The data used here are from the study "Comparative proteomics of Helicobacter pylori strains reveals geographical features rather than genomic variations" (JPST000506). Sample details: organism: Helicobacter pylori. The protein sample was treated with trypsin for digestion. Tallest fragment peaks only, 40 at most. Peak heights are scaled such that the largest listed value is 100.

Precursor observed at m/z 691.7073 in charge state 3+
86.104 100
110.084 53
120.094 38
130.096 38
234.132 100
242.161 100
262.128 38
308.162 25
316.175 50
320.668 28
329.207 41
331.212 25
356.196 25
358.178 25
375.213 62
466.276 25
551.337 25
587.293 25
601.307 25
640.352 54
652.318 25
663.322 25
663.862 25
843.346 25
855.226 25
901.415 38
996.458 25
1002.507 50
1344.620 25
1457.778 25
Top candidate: NFLLQILQTTFNTHASPK
Confidence: 90%
PTMs: none
Formula: C95H149N25O27
Intensity explained: 36%
Bonds covered: 6 of 17
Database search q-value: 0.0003
Peak labels:
ion	m/z
y3 +SPK	331.21
y6 +THA	640.35
y6++	320.67
y9 +TFN	1002.51
y13	1457.78
b2 +NF	262.13
b3 +L	375.21
y12-H2O++	663.86
b3-NH3	358.18
a2	234.13